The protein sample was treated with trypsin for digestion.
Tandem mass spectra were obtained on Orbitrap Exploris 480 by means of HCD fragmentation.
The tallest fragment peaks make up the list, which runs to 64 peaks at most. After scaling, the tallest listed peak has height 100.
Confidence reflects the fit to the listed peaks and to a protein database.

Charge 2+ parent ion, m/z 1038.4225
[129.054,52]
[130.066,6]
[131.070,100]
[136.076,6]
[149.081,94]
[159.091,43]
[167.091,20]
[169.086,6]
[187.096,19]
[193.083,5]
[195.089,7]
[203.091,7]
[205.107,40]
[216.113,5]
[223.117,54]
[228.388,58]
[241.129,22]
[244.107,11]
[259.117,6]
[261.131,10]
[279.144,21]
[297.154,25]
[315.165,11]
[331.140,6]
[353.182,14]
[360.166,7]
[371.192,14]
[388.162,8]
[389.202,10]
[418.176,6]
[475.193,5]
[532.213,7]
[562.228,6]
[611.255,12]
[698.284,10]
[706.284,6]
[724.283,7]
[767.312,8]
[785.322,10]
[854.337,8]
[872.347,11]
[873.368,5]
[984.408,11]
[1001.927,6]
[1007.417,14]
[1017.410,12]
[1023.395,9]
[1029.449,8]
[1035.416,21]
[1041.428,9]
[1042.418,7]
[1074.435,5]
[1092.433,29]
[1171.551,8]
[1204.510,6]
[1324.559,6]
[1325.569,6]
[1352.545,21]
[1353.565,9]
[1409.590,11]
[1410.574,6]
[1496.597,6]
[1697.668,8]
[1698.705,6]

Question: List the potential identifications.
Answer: HGSGSGQSSSYGPYGSGSGWSS
Confidence: confident, 99%

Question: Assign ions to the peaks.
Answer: 136.076 Imm-Y, 159.091 Imm-W, 167.091 a2+, 193.083 y2+, 195.089 b2+, 331.140 SGW internal, 388.162 GSGW internal, 418.176 y4-H2O+, 562.228 y6-H2O+, 611.255 b7+, 698.284 b8+, 706.284 y8-H2O+, 724.283 y8+, 767.312 b9-H2O+, 785.322 b9+, 854.337 b10-H2O+, 872.347 b10+, 984.408 y10+, 1007.417 a11+, 1017.410 b11-H2O+, 1035.416 b11+, 1041.428 y11+, 1074.435 b12-H2O+, 1092.433 b12+, 1204.510 y12+, 1324.559 a14+, 1325.569 a14+ isotope, 1352.545 b14+, 1409.590 b15+, 1496.597 b16+, 1697.668 b19+

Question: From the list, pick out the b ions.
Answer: b2, b7, b8, b9, b10, b11, b12, b14, b15, b16 and b19.

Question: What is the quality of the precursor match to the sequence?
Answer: A theoretical m/z of 1038.4199 puts the error at +2.5 ppm.

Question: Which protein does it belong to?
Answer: Hornerin (HRNR, Q86YZ3, Homo sapiens), residues 1954 to 1975.